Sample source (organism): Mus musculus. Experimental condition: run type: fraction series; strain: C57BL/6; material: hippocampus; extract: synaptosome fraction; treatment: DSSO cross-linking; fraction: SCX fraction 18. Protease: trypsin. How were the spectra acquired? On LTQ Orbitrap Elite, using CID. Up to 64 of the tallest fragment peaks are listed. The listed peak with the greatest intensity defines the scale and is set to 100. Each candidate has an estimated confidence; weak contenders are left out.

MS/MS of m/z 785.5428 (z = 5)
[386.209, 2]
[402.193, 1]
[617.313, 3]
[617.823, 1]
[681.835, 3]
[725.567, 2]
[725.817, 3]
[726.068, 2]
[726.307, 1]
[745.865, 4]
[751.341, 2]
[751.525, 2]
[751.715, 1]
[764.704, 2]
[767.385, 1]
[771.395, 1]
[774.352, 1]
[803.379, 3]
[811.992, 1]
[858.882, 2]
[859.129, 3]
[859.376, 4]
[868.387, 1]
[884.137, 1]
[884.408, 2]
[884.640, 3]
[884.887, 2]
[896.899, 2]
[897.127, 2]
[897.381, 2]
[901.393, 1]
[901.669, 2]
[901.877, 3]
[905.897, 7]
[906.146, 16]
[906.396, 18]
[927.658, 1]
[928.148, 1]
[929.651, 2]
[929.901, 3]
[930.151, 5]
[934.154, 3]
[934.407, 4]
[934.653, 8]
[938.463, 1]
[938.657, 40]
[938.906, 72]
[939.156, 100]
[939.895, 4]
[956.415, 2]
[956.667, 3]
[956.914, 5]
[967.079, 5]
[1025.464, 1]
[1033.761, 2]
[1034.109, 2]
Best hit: TAMSTPHVAEPAENEHDEQDEN(deam)GAEASAELRADAMAK (uncertain, 55%)
Observed mass: 3922.678 Da
Interpreted peaks:
- y12²⁺, 617.313
- y13²⁺, 681.835
- y15²⁺, 745.865
- y16²⁺, 803.379
- b22³⁺, 811.992
- y17-H2O²⁺, 858.882
- y17-NH3²⁺, 859.376
- y27³⁺, 967.079
- b10, 1025.464
- y29³⁺, 1033.761